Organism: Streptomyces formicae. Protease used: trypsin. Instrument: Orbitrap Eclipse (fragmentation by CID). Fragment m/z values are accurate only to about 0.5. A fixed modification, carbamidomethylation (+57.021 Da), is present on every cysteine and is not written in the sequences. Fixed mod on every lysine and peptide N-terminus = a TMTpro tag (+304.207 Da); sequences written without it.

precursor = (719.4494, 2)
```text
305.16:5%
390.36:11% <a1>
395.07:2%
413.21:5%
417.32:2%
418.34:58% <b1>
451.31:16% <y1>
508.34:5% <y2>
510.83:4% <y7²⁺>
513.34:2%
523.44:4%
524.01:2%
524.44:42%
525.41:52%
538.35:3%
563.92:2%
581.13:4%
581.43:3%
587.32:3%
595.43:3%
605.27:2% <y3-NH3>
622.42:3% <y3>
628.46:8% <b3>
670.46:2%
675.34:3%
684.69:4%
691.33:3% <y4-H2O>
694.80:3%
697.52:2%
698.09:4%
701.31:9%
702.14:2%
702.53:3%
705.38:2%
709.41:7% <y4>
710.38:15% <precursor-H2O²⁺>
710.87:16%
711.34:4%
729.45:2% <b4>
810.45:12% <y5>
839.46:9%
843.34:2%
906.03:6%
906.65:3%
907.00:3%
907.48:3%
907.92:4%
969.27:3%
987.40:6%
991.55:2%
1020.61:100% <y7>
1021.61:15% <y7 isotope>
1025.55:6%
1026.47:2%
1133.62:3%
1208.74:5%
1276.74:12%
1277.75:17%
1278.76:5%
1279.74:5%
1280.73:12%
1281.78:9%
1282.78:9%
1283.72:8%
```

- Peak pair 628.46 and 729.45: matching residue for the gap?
  The peaks are 100.99 apart, matching threonine (T) with residue mass 101.05.

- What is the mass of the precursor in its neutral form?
  M = (m/z − 1.00728) × 2 = 1436.884 Da.

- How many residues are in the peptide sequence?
  8 residues in total.

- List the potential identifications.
  LPLTSNGK (prob. 0.99)

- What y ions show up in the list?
  y1, y2, y3, y4, y5 and y7.

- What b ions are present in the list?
  b1, b3 and b4.

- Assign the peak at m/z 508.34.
  m/z 508.34 corresponds to y2, i.e. the last 2 residues (GK), charge 1+.